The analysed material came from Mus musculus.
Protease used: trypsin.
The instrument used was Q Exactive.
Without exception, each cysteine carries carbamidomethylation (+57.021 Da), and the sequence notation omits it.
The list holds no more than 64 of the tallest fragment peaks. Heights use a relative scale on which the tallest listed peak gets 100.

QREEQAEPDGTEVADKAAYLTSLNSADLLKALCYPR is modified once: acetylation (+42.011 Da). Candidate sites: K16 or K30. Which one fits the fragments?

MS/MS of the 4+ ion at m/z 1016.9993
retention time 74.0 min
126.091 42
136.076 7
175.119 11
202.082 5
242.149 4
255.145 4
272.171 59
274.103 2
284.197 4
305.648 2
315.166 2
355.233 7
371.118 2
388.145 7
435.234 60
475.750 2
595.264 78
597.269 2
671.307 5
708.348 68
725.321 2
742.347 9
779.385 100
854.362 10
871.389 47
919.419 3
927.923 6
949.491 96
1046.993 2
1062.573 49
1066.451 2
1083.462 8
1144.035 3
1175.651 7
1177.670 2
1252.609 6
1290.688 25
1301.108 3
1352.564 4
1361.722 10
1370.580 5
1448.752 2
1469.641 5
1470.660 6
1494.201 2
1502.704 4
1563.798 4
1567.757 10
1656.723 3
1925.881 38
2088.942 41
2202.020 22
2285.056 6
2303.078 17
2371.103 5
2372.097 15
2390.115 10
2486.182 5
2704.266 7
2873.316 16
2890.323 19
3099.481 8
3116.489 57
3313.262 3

The ions y7 at 949.491, y8 at 1062.573 and b29 at 3116.489 fit K30 and not K16. The location is K30: QREEQAEPDGTEVADKAAYLTSLNSADLLK(+42.01)ALCYPR.

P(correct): 98%
Ions assigned:
126.091 imm. K(ac)-NH3
136.076 imm. Y
175.119 y1
202.082 int NS
242.149 int K(+42.01)A
255.145 y2-NH3
272.171 y2
274.103 int DGT
284.197 int LK(+42.01)
315.166 int ADK
355.233 int LK(+42.01)A
388.145 int NSAD
435.234 y3
595.264 y4
671.307 b5
708.348 y5
725.321 b6-NH3
742.347 b6
779.385 y6
854.362 b7-NH3
871.389 b7
919.419 b17-NH3^2
927.923 b17^2
949.491 y7
1062.573 y8
1066.451 b9-NH3
1083.462 b9
1175.651 y9
1290.688 y10
1352.564 b12-H2O
1361.722 y11
1370.580 b12
1448.752 y12
1469.641 b13
1925.881 b18
2088.942 b19
2202.020 b20
2285.056 b21-H2O
2303.078 b21
2372.097 b22-H2O
2390.115 b22
2486.182 b23-NH3
2704.266 b25
2873.316 b27-NH3
2890.323 b27
3099.481 b29-NH3
3116.489 b29